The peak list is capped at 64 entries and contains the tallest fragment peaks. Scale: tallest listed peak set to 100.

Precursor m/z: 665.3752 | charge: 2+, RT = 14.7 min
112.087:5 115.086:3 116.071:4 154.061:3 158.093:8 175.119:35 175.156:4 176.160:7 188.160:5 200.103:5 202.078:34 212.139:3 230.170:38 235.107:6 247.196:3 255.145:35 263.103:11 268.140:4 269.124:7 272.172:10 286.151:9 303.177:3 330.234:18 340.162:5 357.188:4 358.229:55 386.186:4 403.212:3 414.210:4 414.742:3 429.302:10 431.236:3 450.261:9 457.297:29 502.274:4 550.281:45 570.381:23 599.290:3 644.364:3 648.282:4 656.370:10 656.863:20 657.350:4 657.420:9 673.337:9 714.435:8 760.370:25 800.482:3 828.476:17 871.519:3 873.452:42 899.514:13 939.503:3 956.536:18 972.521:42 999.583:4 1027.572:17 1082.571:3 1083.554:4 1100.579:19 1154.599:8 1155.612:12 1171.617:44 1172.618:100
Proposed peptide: [TMT6plex]-QVLSGNAGAQR
Confidence: 99%
Mods: a TMT 6/10/11-plex tag on the N-terminus | Elemental formula: C52[13C]4H97N18[15N]O18 | Monoisotopic mass: 1328.7364 Da | Precursor error: -0.4 ppm | Matched intensity: 54% | Measured neutral mass: 1328.736 Da
Labelled peaks:
112.087 5 immonium R-NH3
115.086 3 ?
116.071 4 ?
154.061 3 ?
158.093 8 y1-NH3
175.119 35 y1
175.156 4 ?
176.160 7 ?
188.160 5 ?
200.103 5 int. AQ
202.078 34 ?
212.139 3 ?
230.170 38 tag ion
235.107 6 ?
247.196 3 ?
255.145 35 ?
263.103 11 ?
268.140 4 ?
269.124 7 ?
272.172 10 ?
286.151 9 y2-NH3
303.177 3 y2
330.234 18 a1
340.162 5 ?
357.188 4 y3-NH3
358.229 55 b1
386.186 4 ?
403.212 3 ?
414.210 4 y4-NH3
414.742 3 ?
429.302 10 a2
431.236 3 y4
450.261 9 ?
457.297 29 b2
502.274 4 y5
550.281 45 ?
570.381 23 b3
599.290 3 y6-NH3
644.364 3 ?
648.282 4 ?
656.370 10 parent-H2O²⁺
656.863 20 parent-NH3²⁺
657.350 4 ?
657.420 9 ?
673.337 9 y7
714.435 8 b5
760.370 25 y8
800.482 3 a6
828.476 17 b6
871.519 3 a7
873.452 42 y9
899.514 13 b7
939.503 3 b8-NH3
956.536 18 b8
972.521 42 y10
999.583 4 a9
1027.572 17 b9
1082.571 3 ?
1083.554 4 ?
1100.579 19 ?
1154.599 8 ?
1155.612 12 ?
1171.617 44 ?
1172.618 100 ?

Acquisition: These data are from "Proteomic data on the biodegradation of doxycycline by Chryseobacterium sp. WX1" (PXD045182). organism=Chryseobacterium sp. P567. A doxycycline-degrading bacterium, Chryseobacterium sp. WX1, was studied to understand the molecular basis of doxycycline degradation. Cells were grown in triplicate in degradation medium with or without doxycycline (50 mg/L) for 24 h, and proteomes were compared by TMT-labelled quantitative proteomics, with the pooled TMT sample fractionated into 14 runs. Sample details: strain: WX1; material: cells; time: 24 h; medium: doxycycline degradation medium. Digestion protease: trypsin. Instrument: Orbitrap Exploris 480 (fragmentation by HCD).